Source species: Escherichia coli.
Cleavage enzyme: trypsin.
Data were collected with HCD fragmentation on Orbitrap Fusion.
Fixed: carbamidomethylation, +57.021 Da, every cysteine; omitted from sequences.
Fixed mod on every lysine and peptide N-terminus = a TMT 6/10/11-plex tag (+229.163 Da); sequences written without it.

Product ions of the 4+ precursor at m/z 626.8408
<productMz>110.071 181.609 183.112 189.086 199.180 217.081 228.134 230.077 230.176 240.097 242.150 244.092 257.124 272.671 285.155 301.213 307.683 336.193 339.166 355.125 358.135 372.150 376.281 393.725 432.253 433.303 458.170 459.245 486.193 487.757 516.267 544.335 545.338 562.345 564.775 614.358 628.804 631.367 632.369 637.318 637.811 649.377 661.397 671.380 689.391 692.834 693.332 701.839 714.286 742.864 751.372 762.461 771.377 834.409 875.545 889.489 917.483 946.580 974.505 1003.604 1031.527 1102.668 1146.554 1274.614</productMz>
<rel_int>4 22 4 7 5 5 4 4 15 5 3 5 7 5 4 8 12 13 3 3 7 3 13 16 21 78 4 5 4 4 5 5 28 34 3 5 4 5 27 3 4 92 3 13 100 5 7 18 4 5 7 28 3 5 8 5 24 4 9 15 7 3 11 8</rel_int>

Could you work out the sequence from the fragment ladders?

The precursor m/z of 626.8408 at charge 4+ translates to a neutral mass of 2503.334 Da.

Here is the y series, read from the C-terminus and starting from water plus a proton (19.018):
y1 376.281: +357.263 = K(+229.16)
y2 433.303: +57.022 = G
y3 562.345: +129.042 = E
y4 649.377: +87.032 = S
y5 762.461: +113.084 = L/I
y6 875.545: +113.084 = L/I
y7 946.580: +71.035 = A
y8 1003.604: +57.024 = G
y9 1102.668: +99.064 = V
Subtract the last y ion from the whole peptide (MH+): 1401.67 = a stretch of undetermined residues

We read the b series from the N-terminus, starting from a proton (1.007):
b1 301.213: +300.206 = A with the terminal +229.16
b2 432.253: +131.040 = M
b3 545.338: +113.085 = L/I
b4 632.369: +87.031 = S
b5 689.391: +57.022 = G
b7 917.483: +228.092 = maybe D + L/I, or E + V, or M + P, or N + N; order not shown
b8 974.505: +57.022 = G
b9 1031.527: +57.022 = G
b10 1146.554: +115.027 = D
b11 1274.614: +128.060 = Q

Across the two ladders, b 1274.614 to the complement of y 1102.668: 128.07 = Q

So far the sequence reads AMLSG{228.092}GGDQQVGALLSEGK, with masses in place of the unread parts. Each L may be isoleucine.

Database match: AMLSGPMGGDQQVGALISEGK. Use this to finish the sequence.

PM accounts for the 228.092 gap (calc. 228.093).
The peptide's calculated mass is 2503.318 Da.

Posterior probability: 0.99
What each peak is:
* 189.086 = internal-SE-CO
* 217.081 = internal-SE
* 228.134 = internal-QV
* 230.077 = internal-GGD
* 242.150 = internal-GAL
* 244.092 = internal-DQ
* 257.124 = internal-QQ
* 272.671 = y3-H2O++
* 301.213 = b1
* 358.135 = internal-GGDQ
* 376.281 = y1
* 432.253 = b2
* 433.303 = y2
* 458.170 = internal-PMGGD
* 544.335 = y3-H2O
* 545.338 = b3
* 562.345 = y3
* 614.358 = b4-H2O
* 631.367 = y4-H2O
* 632.369 = b4
* 649.377 = y4
* 661.397 = a5
* 671.380 = b5-H2O
* 689.391 = b5
* 762.461 = y5
* 875.545 = y6
* 889.489 = a7
* 917.483 = b7
* 946.580 = y7
* 974.505 = b8
* 1003.604 = y8
* 1031.527 = b9
* 1102.668 = y9
* 1146.554 = b10
* 1274.614 = b11